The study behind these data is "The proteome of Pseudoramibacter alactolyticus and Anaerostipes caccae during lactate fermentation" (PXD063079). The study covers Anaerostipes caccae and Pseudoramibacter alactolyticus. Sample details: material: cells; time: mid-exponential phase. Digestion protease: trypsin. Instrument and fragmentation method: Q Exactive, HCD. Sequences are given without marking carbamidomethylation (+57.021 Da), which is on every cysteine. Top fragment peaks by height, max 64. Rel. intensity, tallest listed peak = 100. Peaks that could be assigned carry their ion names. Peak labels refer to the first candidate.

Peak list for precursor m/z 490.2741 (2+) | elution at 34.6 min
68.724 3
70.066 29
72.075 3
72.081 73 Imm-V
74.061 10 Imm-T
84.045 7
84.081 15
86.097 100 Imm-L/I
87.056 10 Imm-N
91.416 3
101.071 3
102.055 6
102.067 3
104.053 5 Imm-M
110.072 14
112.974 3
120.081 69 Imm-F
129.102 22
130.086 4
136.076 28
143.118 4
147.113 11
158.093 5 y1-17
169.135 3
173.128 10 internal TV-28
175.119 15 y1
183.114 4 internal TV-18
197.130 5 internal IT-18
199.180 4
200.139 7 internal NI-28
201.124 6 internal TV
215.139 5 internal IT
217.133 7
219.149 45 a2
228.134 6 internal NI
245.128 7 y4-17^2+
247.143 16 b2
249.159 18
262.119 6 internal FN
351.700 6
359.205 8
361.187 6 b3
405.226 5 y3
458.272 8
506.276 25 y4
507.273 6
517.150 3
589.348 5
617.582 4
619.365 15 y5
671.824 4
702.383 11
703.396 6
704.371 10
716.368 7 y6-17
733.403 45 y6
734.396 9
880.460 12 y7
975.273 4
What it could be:
* VFNITVMR (almost certain)
Modified residues: none; Molecular formula: C44H74N12O11S; Monoisotopic mass: 978.5321 Da; Precursor mass error: +1.6 ppm; Bond coverage: 6 of 7; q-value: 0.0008; Observed mass: 978.534 Da